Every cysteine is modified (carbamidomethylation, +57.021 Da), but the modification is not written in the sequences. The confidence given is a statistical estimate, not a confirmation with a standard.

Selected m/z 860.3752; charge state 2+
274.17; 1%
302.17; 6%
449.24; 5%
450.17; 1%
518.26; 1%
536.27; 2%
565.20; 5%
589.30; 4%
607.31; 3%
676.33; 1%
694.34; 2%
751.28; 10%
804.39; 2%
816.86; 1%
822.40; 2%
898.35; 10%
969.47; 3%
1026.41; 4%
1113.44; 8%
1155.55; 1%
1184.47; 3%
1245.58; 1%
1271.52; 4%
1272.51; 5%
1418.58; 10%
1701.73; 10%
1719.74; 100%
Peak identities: 450.17 y3, 565.20 y4, 751.28 y5, 898.35 y6, 1026.41 y7, 1113.44 y8, 1184.47 y9, 1271.52 y10, 1418.58 y11, 816.86 y12 2+, 302.17 b2, 449.24 b3, 536.27 b4, 607.31 b5, 694.34 b6, 822.40 b7, 969.47 b8, 1155.55 b9, 518.26 b4-H2O, 589.30 b5-H2O, 676.33 b6-H2O, 804.39 b7-H2O, 274.17 a2, 1719.74 p
Rank 1: SK(hib)FSASQFWDDCR 90%
PTMs: hydroxyisobutyrylation on K2
Theoretical neutral mass: 1718.7359 Da
Precursor mass error: -0.0 ppm
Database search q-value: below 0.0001
Species: Mus musculus
Stretches of unproven order: D11-R13

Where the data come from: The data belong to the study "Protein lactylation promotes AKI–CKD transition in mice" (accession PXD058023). Source organism: Mus musculus. Conditions of this sample: material: kidney. Digestion enzyme: trypsin. Which instrument? timsTOF Pro. Fragments with a clear isotope pattern were recalculated as singly charged ions.